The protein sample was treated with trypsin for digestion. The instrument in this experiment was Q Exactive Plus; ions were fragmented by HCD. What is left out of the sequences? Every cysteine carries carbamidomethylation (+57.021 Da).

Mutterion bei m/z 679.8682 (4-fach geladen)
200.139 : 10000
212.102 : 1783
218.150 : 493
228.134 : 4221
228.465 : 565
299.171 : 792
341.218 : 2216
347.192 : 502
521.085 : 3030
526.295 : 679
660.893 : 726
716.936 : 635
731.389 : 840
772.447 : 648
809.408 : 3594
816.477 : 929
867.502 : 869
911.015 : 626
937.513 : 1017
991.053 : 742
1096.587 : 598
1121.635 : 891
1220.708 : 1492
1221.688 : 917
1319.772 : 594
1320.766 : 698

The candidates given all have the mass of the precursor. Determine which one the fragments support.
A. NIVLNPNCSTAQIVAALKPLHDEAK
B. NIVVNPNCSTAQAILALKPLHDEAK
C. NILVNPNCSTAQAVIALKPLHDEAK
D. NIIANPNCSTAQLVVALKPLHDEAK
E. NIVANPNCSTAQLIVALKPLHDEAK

Selected: D, NIIANPNCSTAQLVVALKPLHDEAK.

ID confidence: near certain
Assignments: {"a2+": 200.139, "internal NP": 212.102, "y2+": 218.150, "b2+": 228.134, "internal IAN": 299.171, "b3+": 341.218, "y3+": 347.192, "b5+": 526.295, "y13++": 716.936, "y14-NH3++": 772.447, "y7+": 809.408, "y15++": 816.477, "y8+": 937.513, "y10+": 1121.635, "y11+": 1220.708, "y12+": 1319.772, "y12+ M+1": 1320.766}